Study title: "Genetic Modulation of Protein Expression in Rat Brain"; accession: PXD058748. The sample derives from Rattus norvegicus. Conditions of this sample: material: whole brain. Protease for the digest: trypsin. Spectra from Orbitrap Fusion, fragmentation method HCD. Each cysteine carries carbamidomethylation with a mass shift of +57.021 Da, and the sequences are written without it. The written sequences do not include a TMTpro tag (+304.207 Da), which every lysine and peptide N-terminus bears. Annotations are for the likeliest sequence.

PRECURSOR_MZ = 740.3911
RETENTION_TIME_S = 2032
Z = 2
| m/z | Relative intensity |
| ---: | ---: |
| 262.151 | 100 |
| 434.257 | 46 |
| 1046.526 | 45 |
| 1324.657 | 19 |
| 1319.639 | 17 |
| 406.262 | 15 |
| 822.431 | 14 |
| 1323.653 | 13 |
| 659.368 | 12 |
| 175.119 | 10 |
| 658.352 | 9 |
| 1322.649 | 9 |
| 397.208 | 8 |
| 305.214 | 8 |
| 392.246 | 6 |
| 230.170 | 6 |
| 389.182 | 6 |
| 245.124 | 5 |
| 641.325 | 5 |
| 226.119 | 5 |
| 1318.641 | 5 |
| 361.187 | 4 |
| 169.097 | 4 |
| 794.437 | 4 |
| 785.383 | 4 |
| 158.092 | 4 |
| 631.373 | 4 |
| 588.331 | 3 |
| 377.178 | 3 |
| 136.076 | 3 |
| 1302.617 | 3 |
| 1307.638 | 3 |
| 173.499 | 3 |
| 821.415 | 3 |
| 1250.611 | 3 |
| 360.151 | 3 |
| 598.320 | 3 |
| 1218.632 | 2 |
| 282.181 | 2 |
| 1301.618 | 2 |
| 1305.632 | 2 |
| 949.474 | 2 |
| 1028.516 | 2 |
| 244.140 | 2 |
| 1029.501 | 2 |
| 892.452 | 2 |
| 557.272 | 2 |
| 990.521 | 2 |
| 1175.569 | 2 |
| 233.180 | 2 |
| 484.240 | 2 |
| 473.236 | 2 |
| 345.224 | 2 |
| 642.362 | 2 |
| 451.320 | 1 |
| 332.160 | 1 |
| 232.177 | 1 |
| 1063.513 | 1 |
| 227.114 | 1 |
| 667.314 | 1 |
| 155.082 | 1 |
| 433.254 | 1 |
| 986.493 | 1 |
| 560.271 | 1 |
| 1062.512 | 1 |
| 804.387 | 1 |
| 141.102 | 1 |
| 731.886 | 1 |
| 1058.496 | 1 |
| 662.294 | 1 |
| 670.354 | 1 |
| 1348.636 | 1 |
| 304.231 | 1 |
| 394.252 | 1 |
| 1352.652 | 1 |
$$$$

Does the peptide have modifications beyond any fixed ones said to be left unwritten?
Negative.

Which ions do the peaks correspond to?
ion	m/z
y2	262.151
b1	434.257
y10	1046.526
a1	406.262
b5	822.431
b4	659.368
y1	175.119
y6	658.352
int(PALD)	397.208
intact tag	305.214
int(PGAY)	389.182
y2-NH3	245.124
y6-NH3	641.325
int(PGA)	226.119
int(PA)	169.097
a5	794.437
y1-NH3	158.092
a4	631.373
b3	588.331
y3	377.178
immonium Y	136.076
y7	821.415
y3-NH3	360.151
b9	1218.632
int(PAL)	282.181
y9	949.474
y10-H2O	1028.516
y2-H2O	244.140
y10-NH3	1029.501
y8	892.452
int(PGAYPA)	557.272
b7	990.521
int(PALDS)	484.240
y4-NH3	473.236
int(AYP)	332.160
int(PG)	155.082
y7-NH3	804.387
int(PA-CO)	141.102

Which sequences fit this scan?
EPGAYPALDSR [very high, 99%]

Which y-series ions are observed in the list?
y1, y2, y3, y6, y7, y8, y9 and y10.

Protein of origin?
Secretogranin-1 (Chgb, O35314), residues 420 to 430.